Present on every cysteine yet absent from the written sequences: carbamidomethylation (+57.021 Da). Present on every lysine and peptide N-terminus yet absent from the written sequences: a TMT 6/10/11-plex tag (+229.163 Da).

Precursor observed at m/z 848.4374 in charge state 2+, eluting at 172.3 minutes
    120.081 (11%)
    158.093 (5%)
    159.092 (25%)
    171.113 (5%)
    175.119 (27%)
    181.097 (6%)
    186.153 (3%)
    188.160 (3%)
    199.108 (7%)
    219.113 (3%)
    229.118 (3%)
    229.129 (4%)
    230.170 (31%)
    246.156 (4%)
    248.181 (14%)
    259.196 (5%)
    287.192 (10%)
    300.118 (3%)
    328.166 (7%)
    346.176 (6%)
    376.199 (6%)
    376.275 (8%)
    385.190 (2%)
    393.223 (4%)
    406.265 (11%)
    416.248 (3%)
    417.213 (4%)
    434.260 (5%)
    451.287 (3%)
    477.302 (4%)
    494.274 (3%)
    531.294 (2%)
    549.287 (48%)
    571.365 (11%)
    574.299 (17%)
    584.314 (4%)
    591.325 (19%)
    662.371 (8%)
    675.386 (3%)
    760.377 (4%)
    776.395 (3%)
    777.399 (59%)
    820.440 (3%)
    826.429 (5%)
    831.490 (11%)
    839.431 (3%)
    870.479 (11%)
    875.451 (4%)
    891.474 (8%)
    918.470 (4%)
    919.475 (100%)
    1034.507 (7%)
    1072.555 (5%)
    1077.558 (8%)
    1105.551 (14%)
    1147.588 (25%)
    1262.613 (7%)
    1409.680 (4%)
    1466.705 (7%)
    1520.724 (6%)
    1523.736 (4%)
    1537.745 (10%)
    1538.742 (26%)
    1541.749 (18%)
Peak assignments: y1 +R (175.119), y2 +A (246.156), y3 +F (393.223), y4 +T (494.274), y5 +P (591.325), y9 (1034.507), y10 +L (1147.588), y10++ (574.299), y11 +D (1262.613), y12 +F (1409.680), b1 +G (287.192), b2 +F (434.260), b3 +D (549.287), b4 +L (662.371), b5 +D (777.399), b7 +AA (919.475), b8 +W (1105.551), y1-NH3 (158.093), y2-NH3 (229.129), y3-NH3 (376.199), y6-NH3 (760.377), b2-H2O (416.248), a1 (259.196), a2 (406.265), a7 (891.474), a8 (1077.558), p-H2O++ (839.431), internal PT-CO (171.113), internal PT-H2O (181.097), internal PT (199.108), internal FA (219.113), internal DL (229.118), internal PTF-H2O (328.166), internal PTF (346.176), internal WPT (385.190), internal PTFA (417.213), imm F (120.081), imm W (159.092), tag ion (230.170)
Matches:
- GFDLDAAWPTFAR (almost certain, 99%)
PTMs: only the fixed ones
Calculated mass: 1694.8619 Da
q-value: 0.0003
Protein's organism: Homo sapiens
Observed mass: 1694.860 Da
Residues whose order the peaks leave open: none

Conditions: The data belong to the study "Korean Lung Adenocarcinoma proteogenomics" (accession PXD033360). In terms of species, the sample is from Homo sapiens. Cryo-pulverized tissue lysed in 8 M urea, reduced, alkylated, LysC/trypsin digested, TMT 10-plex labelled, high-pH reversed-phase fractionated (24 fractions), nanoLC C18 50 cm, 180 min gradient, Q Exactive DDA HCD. Experimental condition: material: lung tissue; clinical group: never-smoker lung adenocarcinoma without EGFR or ALK alteration; extract: tryptic peptides, high-pH reversed-phase fraction, global proteome; fraction: 8. Proteins were proteolysed with trypsin. Data were collected with HCD fragmentation on Q Exactive.